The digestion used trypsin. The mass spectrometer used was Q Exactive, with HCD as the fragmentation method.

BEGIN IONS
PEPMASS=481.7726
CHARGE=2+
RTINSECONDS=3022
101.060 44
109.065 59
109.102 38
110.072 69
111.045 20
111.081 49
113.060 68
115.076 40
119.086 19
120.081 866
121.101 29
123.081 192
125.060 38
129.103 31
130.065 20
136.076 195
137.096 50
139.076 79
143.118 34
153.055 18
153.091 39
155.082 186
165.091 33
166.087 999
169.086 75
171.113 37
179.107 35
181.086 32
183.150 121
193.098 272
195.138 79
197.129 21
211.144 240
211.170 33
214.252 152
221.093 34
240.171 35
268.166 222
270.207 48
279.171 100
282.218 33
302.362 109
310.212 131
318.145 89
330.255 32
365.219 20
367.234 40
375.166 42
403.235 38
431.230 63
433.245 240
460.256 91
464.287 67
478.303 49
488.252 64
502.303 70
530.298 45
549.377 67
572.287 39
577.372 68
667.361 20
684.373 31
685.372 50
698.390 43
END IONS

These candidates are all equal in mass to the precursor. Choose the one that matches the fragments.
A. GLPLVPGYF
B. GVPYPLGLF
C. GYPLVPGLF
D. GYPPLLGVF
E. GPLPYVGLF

Answer: C, GYPLVPGLF. b and y ions matched in the spectrum: 4 for A, 3 for B, 8 for C, 4 for D and 6 for E.

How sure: 98%
Labelled peaks:
* 120.081 = imm F
* 136.076 = imm Y
* 143.118 = int(GL-CO)
* 155.082 = int(PG)
* 166.087 = y1+
* 171.113 = int(GL)
* 183.150 = int(PL-CO)
* 193.098 = a2+
* 197.129 = int(VP)
* 211.144 = int(PL)
* 221.093 = b2+
* 268.166 = int(PGL)
* 279.171 = y2+
* 310.212 = int(PLV)
* 318.145 = b3+
* 367.234 = int(LVPG)
* 403.235 = a4+
* 431.230 = b4+
* 433.245 = y4+
* 464.287 = int(PLVPG)
* 502.303 = a5+
* 530.298 = b5+
* 577.372 = int(PLVPGL)
* 684.373 = b7+